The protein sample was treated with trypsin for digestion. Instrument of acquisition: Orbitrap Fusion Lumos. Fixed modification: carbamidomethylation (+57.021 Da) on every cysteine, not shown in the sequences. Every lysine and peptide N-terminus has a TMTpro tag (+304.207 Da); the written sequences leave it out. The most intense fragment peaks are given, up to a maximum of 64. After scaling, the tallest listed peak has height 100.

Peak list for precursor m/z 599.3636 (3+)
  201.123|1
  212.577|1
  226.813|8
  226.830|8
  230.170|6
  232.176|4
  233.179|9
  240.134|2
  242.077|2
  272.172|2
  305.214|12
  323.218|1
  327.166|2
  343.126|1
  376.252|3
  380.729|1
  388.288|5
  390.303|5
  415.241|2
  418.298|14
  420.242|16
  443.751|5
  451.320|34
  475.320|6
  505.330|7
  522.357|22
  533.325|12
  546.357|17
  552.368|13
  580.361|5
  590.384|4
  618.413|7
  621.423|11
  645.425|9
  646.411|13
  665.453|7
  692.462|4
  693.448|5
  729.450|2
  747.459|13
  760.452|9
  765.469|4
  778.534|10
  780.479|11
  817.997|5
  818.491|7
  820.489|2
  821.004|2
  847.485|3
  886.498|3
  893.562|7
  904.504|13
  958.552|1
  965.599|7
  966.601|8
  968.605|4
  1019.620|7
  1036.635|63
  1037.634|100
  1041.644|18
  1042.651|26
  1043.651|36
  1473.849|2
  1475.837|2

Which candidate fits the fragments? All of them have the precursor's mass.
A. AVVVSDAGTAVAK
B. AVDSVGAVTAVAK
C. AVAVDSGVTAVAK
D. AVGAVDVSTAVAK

(C)
Matched fragment ions of the b and y series: 6 for A, 7 for B, 12 for C and 6 for D.

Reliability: firm
Fragment matches: 451.32 (y1); 522.36 (y2); 621.42 (y3); 692.46 (y4); 1036.64 (y8); 376.25 (b1); 475.32 (b2); 546.36 (b3); 645.43 (b4); 760.45 (b5); 847.49 (b6); 904.50 (b7); 505.33 (y2-NH3); 886.50 (b7-H2O); 305.21 (tag ion)